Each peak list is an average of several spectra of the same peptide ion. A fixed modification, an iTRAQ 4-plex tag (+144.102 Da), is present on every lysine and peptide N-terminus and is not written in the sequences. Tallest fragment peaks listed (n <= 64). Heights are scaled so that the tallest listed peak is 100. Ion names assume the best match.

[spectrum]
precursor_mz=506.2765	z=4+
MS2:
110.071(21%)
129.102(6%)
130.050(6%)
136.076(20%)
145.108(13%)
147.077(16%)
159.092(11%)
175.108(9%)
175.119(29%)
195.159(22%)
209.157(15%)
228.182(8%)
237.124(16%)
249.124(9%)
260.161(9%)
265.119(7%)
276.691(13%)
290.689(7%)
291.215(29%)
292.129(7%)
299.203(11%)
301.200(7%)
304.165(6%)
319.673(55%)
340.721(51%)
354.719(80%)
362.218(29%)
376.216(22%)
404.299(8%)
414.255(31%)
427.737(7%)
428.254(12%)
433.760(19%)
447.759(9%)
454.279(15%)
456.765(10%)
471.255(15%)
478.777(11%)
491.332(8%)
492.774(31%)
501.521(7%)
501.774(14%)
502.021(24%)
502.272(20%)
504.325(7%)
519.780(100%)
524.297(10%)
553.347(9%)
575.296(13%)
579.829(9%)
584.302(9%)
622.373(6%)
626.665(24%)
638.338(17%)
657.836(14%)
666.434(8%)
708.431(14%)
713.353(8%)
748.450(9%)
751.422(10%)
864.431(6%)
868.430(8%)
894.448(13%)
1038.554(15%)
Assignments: {"175.119": "y1 +R", "304.165": "y2 +E", "362.218": "y4²⁺ +KF", "427.737": "y5²⁺ +M", "471.255": "y6²⁺ +S", "1038.554": "y7 +P", "519.780": "y7²⁺", "584.302": "y8²⁺ +E", "657.836": "y9²⁺ +F", "209.157": "b1²⁺ +K", "290.689": "b2²⁺ +Y", "708.431": "b3 +Q", "354.719": "b3²⁺", "428.254": "b4²⁺ +F", "492.774": "b5²⁺ +E", "575.296": "y8-H2O²⁺", "713.353": "y10-NH3²⁺", "501.774": "parent-H2O⁴⁺", "502.021": "parent-NH3⁴⁺", "292.129": "int(YQ)", "638.338": "int(SMKF)", "864.431": "int(PSMKFE)", "136.076": "Imm-Y", "145.108": "cleaved tag", "502.272": "parent-NH3⁴⁺ M+1"}
Match: KYQFEPSMKFER (99%)
PTMs: only the fixed ones
Elemental formula: C85[13C]9H144N21[15N]3O23S
Calculated monoisotopic mass: 2021.0770 Da
Residues whose order the peaks leave open: K9-F10

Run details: Material from Plasmodium falciparum was analysed. Tandem mass spectra were obtained by HCD.